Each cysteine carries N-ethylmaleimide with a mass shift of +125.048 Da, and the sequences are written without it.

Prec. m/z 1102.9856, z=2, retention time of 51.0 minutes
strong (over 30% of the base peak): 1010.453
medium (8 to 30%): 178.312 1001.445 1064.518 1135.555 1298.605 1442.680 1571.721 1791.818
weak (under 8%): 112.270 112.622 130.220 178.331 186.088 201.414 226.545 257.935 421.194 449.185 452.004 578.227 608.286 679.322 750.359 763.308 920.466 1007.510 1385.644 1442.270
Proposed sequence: GQPMGYEGSYAGSGLAAQSMSR (very high, 99%)
Mods: none; Calculated mass: 2203.9627 Da; Error: -2.7 ppm; Backbone bonds with an ion: 13 of 21; Observed mass: 2203.957 Da; Stretches of unproven order: G1-Q2, P3-M4, G5-Y6, G14-L15, Q18-R22
Fragment ions: 186.088 is b2, 449.185 is internal PMGY, 578.227 is internal PMGYE, 608.286 is y5, 679.322 is y6, 750.359 is y7, 763.308 is b7, 920.466 is y9, 1001.445 is y20-H2O^2, 1007.510 is y10, 1010.453 is y20^2, 1064.518 is y11, 1135.555 is y12, 1298.605 is y13, 1385.644 is y14, 1442.680 is y15, 1571.721 is y16, 1791.818 is y18

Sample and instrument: Organisms in this study: Yarrowia lipolytica and Rhodotorula toruloides. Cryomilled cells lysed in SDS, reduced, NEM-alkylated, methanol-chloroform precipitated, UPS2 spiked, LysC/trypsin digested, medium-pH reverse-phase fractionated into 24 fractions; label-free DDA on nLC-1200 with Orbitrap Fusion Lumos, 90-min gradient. The digest was prepared with trypsin. Precursors were fragmented using HCD.